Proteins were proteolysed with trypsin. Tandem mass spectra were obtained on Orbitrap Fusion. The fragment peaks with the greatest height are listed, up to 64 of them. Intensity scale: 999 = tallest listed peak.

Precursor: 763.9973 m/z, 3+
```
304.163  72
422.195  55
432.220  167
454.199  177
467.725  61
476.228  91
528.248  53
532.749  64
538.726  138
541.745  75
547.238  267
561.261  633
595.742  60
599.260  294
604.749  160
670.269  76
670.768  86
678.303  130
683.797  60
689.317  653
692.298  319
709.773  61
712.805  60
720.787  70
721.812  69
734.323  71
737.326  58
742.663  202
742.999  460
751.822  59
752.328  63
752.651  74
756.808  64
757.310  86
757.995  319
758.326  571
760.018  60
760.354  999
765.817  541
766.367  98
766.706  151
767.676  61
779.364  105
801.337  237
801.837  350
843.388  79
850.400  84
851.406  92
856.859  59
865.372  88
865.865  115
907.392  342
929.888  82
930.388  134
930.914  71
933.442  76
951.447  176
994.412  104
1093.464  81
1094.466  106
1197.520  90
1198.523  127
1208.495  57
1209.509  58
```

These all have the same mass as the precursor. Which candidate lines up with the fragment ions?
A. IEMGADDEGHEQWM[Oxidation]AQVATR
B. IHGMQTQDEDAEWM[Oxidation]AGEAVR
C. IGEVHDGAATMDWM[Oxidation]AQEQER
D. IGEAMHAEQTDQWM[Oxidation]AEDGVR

Answer: C, IGEVHDGAATMDWM[Oxidation]AQEQER.

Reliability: high
Assignments:
- 304.163: y2
- 432.220: y3
- 454.199: y7++
- 476.228: b10++
- 532.749: b11-H2O++
- 538.726: y8-NH3++
- 541.745: b11++
- 547.238: y8++
- 561.261: y4
- 595.742: y9-H2O++
- 599.260: b12++
- 604.749: y9++
- 670.269: y10++
- 670.768: y10++ M+1
- 689.317: y5
- 692.298: b13++
- 720.787: y11++
- 742.663: prec-CH4SO+++
- 742.999: prec-CH4SO+++ M+1
- 756.808: b14-H2O++
- 757.310: b14-H2O++ M+1
- 757.995: prec-H2O+++
- 758.326: prec-NH3+++
- 760.354: y6
- 765.817: b14++
- 779.364: b8
- 801.337: b15++
- 801.837: b15++ M+1
- 843.388: y7-CH4SO
- 850.400: b9
- 851.406: b9 M+1
- 856.859: b16-NH3++
- 865.372: b16++
- 907.392: y7
- 929.888: b17++
- 930.388: b17++ M+1
- 933.442: b10-H2O
- 951.447: b10
- 1093.464: y8
- 1094.466: y8 M+1
- 1197.520: b12
- 1198.523: b12 M+1
- 1208.495: y9
- 1209.509: y9 M+1